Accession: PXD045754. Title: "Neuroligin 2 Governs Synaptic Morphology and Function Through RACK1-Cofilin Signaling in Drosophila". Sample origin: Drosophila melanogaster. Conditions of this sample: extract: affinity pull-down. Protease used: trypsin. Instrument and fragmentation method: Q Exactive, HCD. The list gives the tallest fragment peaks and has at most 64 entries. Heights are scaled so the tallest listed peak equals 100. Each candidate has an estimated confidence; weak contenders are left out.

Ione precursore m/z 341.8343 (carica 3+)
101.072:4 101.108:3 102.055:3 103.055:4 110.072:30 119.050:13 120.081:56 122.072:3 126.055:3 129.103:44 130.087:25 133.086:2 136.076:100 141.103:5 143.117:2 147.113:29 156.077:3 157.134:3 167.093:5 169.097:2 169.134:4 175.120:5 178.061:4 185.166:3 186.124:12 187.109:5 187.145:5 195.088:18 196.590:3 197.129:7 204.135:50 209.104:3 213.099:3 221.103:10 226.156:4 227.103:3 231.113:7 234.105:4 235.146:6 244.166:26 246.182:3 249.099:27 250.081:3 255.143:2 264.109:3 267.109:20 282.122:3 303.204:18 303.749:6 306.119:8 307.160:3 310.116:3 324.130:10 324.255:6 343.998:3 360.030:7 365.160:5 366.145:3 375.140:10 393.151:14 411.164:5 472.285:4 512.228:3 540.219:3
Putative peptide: EHGSFYVGK
Reliability: 99%
Mods: none
Chemical formula: C47H66N12O14
Error: -1.0 ppm
Share of listed intensity explained: 71%
Protein match: Large ribosomal subunit protein eL33 (RpL35A, Q9VNB9)
Position in protein: 82-90
Peaks accounted for: 147.113 y1, 204.135 y2, 303.204 y3, 267.109 b2, 324.130 b3, 411.164 b4, 129.103 y1-H2O, 130.087 y1-NH3, 186.124 y2-H2O, 187.109 y2-NH3, 249.099 b2-H2O, 306.119 b3-H2O, 393.151 b4-H2O, 540.219 b5-H2O, 102.055 a1, 167.093 internal HG-CO, 195.088 internal HG, 264.109 internal HGS-H2O, 282.122 internal HGS, 101.108 Imm-K, 110.072 Imm-H, 120.081 Imm-F, 136.076 Imm-Y